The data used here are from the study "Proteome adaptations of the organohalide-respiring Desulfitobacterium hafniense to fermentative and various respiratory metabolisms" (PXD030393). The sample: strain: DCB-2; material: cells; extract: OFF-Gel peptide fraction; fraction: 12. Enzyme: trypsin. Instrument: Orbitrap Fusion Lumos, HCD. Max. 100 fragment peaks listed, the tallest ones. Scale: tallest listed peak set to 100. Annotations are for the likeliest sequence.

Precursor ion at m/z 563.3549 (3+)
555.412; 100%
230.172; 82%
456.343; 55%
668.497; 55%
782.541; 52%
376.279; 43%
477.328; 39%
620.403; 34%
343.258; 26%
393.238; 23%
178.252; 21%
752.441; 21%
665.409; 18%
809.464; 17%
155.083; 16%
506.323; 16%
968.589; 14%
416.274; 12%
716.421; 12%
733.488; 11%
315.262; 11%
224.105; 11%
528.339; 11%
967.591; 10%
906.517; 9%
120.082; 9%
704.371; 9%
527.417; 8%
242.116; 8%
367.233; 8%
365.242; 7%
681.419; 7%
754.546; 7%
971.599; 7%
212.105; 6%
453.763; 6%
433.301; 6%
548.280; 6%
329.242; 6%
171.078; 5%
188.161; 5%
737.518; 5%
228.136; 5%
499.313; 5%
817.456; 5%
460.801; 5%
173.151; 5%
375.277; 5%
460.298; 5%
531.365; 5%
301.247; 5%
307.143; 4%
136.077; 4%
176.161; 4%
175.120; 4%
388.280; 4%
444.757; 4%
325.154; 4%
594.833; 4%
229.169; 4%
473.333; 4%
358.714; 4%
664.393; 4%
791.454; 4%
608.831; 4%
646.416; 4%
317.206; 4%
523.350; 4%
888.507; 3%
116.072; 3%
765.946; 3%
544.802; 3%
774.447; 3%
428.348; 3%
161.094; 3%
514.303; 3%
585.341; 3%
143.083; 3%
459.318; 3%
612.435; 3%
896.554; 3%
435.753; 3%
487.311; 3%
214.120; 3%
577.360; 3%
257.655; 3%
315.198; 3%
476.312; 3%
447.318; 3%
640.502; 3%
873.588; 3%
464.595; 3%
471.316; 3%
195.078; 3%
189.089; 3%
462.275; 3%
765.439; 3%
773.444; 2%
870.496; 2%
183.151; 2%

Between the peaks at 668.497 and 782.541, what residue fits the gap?
The gap comes to 114.044. The residue that fits is asparagine (N), residue mass 114.043.

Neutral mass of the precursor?
Result 1687.043 Da; calc: (m/z − 1.00728) × 3.

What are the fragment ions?
155.083: int PG
161.094: int ST-CO
171.078: int ST-H2O
189.089: int ST
212.105: int NP
224.105: int PGS-H2O
228.136: int IN
230.172: cleaved tag
242.116: int PGS
315.262: a1
343.258: b1
376.279: y1
428.348: a2
444.757: y7-H2O^2+
453.763: y7^2+
456.343: b2
459.318: y2-H2O
460.298: y2-NH3
477.328: y2
527.417: a3
555.412: b3
640.502: a4
664.393: y11-H2O^2+
665.409: y4
668.497: b4
752.441: y5
754.546: a5
782.541: b5
791.454: y6-H2O
809.464: y6
888.507: y7-H2O
906.517: y7

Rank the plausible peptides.
(tmt)-ILVINPGSTSTK(tmt)
Match probability: 0.99

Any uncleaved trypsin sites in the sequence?
There are none.